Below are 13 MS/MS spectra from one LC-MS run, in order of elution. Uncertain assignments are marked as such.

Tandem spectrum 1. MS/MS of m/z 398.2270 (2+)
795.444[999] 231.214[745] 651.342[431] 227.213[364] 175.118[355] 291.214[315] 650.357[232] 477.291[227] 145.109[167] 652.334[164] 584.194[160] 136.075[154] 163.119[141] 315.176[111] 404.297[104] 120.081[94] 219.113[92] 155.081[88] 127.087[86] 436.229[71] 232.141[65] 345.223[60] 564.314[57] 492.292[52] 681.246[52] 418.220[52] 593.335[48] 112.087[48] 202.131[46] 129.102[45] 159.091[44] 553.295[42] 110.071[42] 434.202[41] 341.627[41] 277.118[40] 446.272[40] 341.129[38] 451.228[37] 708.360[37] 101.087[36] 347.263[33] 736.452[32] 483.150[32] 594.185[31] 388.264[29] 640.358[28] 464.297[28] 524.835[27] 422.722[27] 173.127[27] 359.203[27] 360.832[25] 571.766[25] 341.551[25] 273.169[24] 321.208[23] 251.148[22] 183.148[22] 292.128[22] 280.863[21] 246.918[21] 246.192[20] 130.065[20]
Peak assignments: y1+ (175.118) | y2+ (232.141) | y3+ (345.223) | b2+ (251.148) | b4+ (451.228) | b5+ (564.314) | prec+ (795.444) | immonium H (110.071) | immonium R-NH3 (112.087)
Matches:
- HLAEIGR (less likely, 20%)
- HLAELGR (less likely, 20%)
Leucine and isoleucine cannot be told apart here.
Measured neutral mass: 794.439 Da

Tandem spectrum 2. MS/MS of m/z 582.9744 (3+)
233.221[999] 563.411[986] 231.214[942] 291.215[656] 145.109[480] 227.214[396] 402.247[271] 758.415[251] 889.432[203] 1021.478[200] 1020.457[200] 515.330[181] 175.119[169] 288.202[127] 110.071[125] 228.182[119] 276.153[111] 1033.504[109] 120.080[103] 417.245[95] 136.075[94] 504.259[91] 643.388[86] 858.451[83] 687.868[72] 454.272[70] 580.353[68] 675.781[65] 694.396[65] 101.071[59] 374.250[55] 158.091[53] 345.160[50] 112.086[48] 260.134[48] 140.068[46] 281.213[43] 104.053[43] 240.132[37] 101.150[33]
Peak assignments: y1+ (291.215) | y2+ (563.411) | b3+ (402.247) | b4+ (515.330) | b5+ (643.388) | b6+ (758.415) | b9+ (1033.504) | y3-H2O+ (694.396) | a3+ (374.250) | immonium Q (101.071) | immonium M (104.053) | whole tag (145.109)
Matches:
- (itraq4)-GSLLQDMSGC(mmts)K(itraq4)K(itraq4) via the M+2 peak (highly likely, 90%)
Measured neutral mass: 1745.901 Da (M+2 peak)

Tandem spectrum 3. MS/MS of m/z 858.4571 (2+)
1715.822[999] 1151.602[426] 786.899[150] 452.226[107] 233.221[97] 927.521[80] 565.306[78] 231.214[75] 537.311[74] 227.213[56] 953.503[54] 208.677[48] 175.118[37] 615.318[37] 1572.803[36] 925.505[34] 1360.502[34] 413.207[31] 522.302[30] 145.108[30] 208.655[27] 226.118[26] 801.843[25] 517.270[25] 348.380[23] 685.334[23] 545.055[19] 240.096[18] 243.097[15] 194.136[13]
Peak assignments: y1+ (175.118) | y9+ (925.505) | y11+ (1151.602) | b3+ (452.226) | b4+ (565.306) | y5-NH3+ (522.302) | a4+ (537.311) | whole tag (145.108)
Matches:
- (itraq4)-YSGIPESVEAPPVAR (more likely than not, 75%)
Measured neutral mass: 1714.900 Da

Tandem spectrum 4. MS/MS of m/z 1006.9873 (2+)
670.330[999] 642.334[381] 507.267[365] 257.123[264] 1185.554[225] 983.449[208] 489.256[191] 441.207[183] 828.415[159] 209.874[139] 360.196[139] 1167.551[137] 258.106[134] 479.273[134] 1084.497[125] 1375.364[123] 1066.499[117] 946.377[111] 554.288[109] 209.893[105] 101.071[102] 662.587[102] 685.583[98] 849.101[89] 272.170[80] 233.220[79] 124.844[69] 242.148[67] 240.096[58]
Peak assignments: y7+ (828.415) | b3+ (360.196) | b4+ (507.267) | b5+ (670.330) | b8+ (983.449) | b9+ (1084.497) | b10+ (1185.554) | y2-H2O+ (257.123) | y2-NH3+ (258.106) | b4-H2O+ (489.256) | b9-H2O+ (1066.499) | b10-H2O+ (1167.551) | a4+ (479.273) | a5+ (642.334) | QL internal (242.148) | PSQQ internal (441.207) | PSQQL internal (554.288) | immonium Q (101.071)
Matches:
- (itraq4)-AGSFYPSETTPSQQLQQ (highly likely, 90%)
Measured neutral mass: 2011.960 Da

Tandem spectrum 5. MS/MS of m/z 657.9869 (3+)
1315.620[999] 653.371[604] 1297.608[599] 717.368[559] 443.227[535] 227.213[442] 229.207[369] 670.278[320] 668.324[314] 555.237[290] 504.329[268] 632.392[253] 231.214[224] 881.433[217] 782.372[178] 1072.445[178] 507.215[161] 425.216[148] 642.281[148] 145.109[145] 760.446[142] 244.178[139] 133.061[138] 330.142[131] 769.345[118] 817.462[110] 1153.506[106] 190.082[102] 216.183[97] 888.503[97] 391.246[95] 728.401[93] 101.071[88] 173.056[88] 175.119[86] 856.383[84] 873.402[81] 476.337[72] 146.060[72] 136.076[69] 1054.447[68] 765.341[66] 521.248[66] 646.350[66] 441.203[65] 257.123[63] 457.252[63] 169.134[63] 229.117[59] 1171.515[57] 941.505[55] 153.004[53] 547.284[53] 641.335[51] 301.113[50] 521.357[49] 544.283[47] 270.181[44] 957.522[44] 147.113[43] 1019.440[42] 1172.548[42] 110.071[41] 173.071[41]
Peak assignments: y1+ (175.119) | b1+ (244.178) | b2+ (391.246) | b3+ (504.329) | b4+ (632.392) | b5+ (760.446) | b6+ (888.503) | a1+ (216.183) | a3+ (476.337) | immonium Q (101.071) | whole tag (145.109)
Matches:
- (itraq4)-VFLQQQC(mmts)SPMAM(ox)PQR via the M+2 peak (less likely, 20%)
- (itraq4)-VFLQQQC(mmts)SPM(ox)AMPQR via the M+2 peak (less likely, 20%)
Localization is not certain.
Measured neutral mass: 1970.939 Da (M+2 peak)

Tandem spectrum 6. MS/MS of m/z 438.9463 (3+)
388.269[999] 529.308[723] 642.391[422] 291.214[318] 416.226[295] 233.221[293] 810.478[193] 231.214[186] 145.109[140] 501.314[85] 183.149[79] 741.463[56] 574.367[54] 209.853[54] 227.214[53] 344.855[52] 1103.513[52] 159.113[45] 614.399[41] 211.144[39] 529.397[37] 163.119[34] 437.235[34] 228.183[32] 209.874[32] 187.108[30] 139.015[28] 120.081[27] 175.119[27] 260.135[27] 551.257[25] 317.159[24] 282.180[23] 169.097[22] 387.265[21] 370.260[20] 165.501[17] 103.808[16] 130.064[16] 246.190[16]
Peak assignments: y1+ (291.214) | y2+ (388.269) | y4+ (574.367) | b1+ (260.135) | b2+ (317.159) | b3+ (416.226) | b4+ (529.308) | b5+ (642.391) | b6+ (741.463) | b7-H2O+ (810.478) | a4+ (501.314) | a5+ (614.399) | VS-CO internal (159.113) | VS-H2O internal (169.097) | VS internal (187.108) | whole tag (145.109)
Matches:
- (itraq4)-N(deam)GVLLVSVPK(itraq4) (almost certain, 99%)
Measured neutral mass: 1313.817 Da

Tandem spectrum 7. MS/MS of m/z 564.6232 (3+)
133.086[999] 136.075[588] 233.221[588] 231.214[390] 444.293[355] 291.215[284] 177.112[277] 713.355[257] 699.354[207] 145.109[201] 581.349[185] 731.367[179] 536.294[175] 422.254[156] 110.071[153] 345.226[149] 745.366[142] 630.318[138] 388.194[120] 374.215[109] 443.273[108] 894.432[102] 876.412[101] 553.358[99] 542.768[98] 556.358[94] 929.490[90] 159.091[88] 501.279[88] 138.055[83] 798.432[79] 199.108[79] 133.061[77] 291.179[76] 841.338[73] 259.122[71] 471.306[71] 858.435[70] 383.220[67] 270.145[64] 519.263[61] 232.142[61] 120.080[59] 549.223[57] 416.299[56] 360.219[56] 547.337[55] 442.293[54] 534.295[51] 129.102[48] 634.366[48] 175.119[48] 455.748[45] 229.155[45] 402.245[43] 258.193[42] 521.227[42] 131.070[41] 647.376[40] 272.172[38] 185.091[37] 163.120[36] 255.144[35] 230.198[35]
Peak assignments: y1+ (291.215) | y2+ (422.254) | y3+ (536.294) | y4+ (699.354) | y5+ (798.432) | b2+ (388.194) | b3+ (501.279) | b4+ (630.318) | b5+ (731.367) | b6+ (894.432) | y3-NH3+ (519.263) | b5-H2O+ (713.355) | b6-H2O+ (876.412) | a1+ (232.142) | immonium Y (136.075) | whole tag (145.109)
Matches:
- (itraq4)-N(deam)QLETYVYNMK(itraq4) (highly likely, 85%)
- (itraq4)-NQ(deam)LETYVYNMK(itraq4) (less likely, 15%)
Localization is not certain.
Measured neutral mass: 1690.848 Da

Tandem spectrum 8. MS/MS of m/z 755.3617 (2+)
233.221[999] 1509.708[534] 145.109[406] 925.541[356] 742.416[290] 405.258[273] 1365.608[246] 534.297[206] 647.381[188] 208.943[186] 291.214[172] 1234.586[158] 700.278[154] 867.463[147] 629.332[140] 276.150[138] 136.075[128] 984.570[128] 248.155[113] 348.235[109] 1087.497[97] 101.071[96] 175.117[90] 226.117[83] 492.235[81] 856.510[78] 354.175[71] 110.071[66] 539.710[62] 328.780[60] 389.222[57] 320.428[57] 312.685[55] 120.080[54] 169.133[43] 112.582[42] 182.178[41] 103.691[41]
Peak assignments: y1+ (291.214) | y2+ (348.235) | y3+ (405.258) | y4+ (534.297) | y5+ (647.381) | y7+ (867.463) | y9+ (1087.497) | y10+ (1234.586) | b1+ (276.150) | b5+ (700.278) | a1+ (248.155) | prec+ (1509.708) | immonium F (120.080) | immonium Y (136.075) | whole tag (145.109)
Matches:
- (itraq4)-MFC(mmts)AGYLEGGK(itraq4) (almost certain, 99%)
Measured neutral mass: 1508.709 Da

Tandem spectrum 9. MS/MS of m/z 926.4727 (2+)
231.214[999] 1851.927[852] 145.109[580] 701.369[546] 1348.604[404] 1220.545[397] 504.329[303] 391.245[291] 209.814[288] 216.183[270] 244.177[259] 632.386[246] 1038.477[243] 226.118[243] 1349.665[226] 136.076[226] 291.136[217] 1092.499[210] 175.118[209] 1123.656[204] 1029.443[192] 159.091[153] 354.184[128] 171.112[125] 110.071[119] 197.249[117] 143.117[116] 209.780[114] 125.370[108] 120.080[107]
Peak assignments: y1+ (175.118) | y6+ (701.369) | y9+ (1092.499) | y10+ (1220.545) | y11+ (1348.604) | b1+ (244.177) | b2+ (391.245) | b3+ (504.329) | b4+ (632.386) | b7+ (1038.477) | a1+ (216.183) | prec+ (1851.927) | VA-CO internal (143.117) | VA internal (171.112) | immonium F (120.080) | whole tag (145.109)
Matches:
- (itraq4)-VFLQQQ(deam)C(mmts)IPVAMQR (highly likely, 90%)
- (itraq4)-VFLQQ(deam)QC(mmts)IPVAMQR (less likely, 10%)
Localization is not certain.
Measured neutral mass: 1850.931 Da

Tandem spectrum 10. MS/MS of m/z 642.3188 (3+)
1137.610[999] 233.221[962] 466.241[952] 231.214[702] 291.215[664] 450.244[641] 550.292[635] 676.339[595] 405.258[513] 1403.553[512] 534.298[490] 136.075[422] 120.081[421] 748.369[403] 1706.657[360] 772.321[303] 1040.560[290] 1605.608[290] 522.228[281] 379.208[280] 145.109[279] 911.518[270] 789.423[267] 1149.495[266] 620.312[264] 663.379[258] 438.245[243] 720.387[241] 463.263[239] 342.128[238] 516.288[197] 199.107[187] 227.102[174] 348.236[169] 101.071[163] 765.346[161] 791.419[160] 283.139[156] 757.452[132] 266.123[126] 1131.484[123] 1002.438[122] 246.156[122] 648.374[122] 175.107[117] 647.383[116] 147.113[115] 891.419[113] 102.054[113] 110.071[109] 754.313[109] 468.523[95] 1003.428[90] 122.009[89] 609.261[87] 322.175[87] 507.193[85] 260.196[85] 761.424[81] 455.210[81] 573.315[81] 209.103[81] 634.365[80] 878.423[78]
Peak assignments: y1+ (291.215) | y3+ (463.263) | y4+ (550.292) | y5+ (663.379) | b3+ (522.228) | b4+ (609.261) | b5+ (772.321) | b8+ (1149.495) | b5-H2O+ (754.313) | b7-H2O+ (1002.438) | b7-NH3+ (1003.428) | b8-H2O+ (1131.484) | a2+ (379.208) | immonium E (102.054) | immonium F (120.081) | immonium Y (136.075) | whole tag (145.109)
Matches:
- (itraq4)-FDN(deam)SYFTELLSGDK(itraq4) (almost certain, 98%)
Measured neutral mass: 1923.935 Da

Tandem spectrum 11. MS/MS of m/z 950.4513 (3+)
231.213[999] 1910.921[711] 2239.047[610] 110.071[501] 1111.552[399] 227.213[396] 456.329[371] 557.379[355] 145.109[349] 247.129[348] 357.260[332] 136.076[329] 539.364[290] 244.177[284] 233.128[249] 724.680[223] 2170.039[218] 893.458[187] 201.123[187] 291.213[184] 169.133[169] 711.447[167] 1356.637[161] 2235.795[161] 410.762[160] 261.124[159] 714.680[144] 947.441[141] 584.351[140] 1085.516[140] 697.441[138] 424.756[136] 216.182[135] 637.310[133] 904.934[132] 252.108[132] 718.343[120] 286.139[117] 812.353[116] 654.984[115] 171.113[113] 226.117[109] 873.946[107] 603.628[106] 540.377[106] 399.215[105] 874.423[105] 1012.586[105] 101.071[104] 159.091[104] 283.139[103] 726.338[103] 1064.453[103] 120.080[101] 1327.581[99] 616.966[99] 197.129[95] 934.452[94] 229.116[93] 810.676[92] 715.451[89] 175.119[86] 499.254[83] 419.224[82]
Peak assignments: y2+ (247.129) | b1+ (244.177) | b2+ (357.260) | b3+ (456.329) | b4+ (557.379) | b6+ (711.447) | b7++ (424.756) | b8++ (499.254) | b9+ (1111.552) | b15++ (904.934) | b18+ (2170.039) | b18++ (1085.516) | y2-H2O+ (229.116) | b4-H2O+ (539.364) | a1+ (216.182) | GLD internal (286.139) | immonium H (110.071) | immonium Y (136.076) | whole tag (145.109)
Matches:
- (itraq4)-VLVTPGHC(mmts)NVM(ox)TVHNTPYC(mmts)LGLDI via the M+1 peak (highly likely, 90%)
Measured neutral mass: 2848.332 Da (M+1 peak)

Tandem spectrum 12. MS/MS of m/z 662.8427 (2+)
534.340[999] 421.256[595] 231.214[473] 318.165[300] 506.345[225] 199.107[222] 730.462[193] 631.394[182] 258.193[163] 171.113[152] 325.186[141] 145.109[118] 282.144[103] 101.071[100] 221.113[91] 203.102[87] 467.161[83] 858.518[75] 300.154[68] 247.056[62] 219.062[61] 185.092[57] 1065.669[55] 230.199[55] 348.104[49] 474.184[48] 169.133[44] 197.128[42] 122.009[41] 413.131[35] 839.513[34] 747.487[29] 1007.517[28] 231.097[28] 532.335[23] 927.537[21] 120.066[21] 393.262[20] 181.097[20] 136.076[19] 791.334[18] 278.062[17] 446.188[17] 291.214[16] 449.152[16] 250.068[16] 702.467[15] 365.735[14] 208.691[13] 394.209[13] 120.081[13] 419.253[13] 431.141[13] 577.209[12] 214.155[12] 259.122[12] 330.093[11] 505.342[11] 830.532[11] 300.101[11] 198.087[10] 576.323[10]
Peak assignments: y1+ (120.066) | y2+ (221.113) | y3+ (318.165) | y4+ (467.161) | y7+ (791.334) | b1+ (258.193) | b2+ (421.256) | b3+ (534.340) | b4+ (631.394) | b5+ (730.462) | b6+ (858.518) | b7+ (1007.517) | y2-H2O+ (203.102) | y3-H2O+ (300.154) | y4-H2O+ (449.152) | y5-H2O+ (577.209) | a1+ (230.199) | a2+ (393.262) | a3+ (506.345) | a5+ (702.467) | PV-CO internal (169.133) | PT-CO internal (171.113) | PT-H2O internal (181.097) | PV internal (197.128) | PT internal (199.107) | C(mmts)P-CO internal (219.062) | C(mmts)P internal (247.056) | QC(mmts)-CO internal (250.068) | QC(mmts) internal (278.062) | PVQ internal (325.186) | C(mmts)PT-H2O internal (330.093) | C(mmts)PT internal (348.104) | PVQC(mmts) internal (474.184) | immonium Q (101.071) | immonium Y (136.076) | whole tag (145.109)
Matches:
- (itraq4)-IYIPVQC(mmts)PTT (almost certain, 99%)
Measured neutral mass: 1323.671 Da

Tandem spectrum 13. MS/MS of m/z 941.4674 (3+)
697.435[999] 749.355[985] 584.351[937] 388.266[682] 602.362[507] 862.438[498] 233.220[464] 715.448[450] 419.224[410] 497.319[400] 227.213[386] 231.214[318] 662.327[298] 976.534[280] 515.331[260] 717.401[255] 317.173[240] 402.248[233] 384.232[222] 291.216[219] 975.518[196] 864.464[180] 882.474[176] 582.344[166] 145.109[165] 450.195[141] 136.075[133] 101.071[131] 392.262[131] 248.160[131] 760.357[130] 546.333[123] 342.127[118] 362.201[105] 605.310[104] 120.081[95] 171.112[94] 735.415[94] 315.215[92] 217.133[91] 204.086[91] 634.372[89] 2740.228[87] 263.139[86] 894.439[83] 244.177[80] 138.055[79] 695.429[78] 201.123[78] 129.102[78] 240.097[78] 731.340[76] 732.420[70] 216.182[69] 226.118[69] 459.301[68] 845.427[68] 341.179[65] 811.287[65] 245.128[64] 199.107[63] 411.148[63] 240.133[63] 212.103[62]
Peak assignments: y1+ (291.216) | y2+ (388.266) | y3+ (459.301) | y4+ (546.333) | y5+ (732.420) | y7+ (976.534) | b4+ (634.372) | b5+ (735.415) | b6+ (882.474) | b5-H2O+ (717.401) | b6-H2O+ (864.464) | immonium Q (101.071) | immonium F (120.081) | whole tag (145.109)
Matches:
- (itraq4)-QLTFTFPEDSMTSSGAPFWSAPK(itraq4) via the M+2 peak (highly likely, 90%)
Measured neutral mass: 2821.380 Da (M+2 peak)

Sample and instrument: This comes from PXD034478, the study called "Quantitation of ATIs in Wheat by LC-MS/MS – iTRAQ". The study's record names Triticum aestivum and Triticum turgidum subsp. durum. The sample: material: wholemeal flour (grain); extract: total extractable protein (50% 1-propanol, Tris-HCl, DTT), tryptic peptides; itraq mix: control cultivar (114, 116) and ATI-silenced line (115, 117). Protease used: trypsin. The peptides were measured on Q Exactive HF.